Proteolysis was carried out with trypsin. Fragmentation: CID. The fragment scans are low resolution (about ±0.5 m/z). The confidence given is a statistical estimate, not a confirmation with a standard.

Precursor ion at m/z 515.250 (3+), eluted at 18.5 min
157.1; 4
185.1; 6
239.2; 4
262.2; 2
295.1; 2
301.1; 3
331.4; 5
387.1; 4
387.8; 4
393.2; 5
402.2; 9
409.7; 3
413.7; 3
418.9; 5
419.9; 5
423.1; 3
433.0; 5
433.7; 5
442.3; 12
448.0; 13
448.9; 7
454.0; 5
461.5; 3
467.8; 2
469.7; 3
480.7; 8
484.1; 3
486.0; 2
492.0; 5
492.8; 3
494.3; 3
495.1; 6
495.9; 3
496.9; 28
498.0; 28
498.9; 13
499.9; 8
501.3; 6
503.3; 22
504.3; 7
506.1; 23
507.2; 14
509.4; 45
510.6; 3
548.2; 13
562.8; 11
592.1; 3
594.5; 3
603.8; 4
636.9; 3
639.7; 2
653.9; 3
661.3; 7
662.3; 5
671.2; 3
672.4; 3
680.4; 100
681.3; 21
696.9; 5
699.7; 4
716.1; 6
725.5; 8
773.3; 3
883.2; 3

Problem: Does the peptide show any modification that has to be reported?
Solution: No modifications to list.

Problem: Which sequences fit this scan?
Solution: ALSESDHAANVSQSK, very strong, 99%

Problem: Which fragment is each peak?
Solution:
680.4	y13++
509.4	p-H2O+++
548.2	y5 or b11++
185.1	b2
157.1	a2
636.9	y12++

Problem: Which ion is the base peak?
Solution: Peak at m/z 680.4, assigned y13++: the last 13 residues (SESDHAANVSQSK), charge 2+.

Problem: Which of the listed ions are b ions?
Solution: b2.

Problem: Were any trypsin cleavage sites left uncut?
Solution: Zero missed sites.

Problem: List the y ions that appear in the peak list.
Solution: y12 and y13.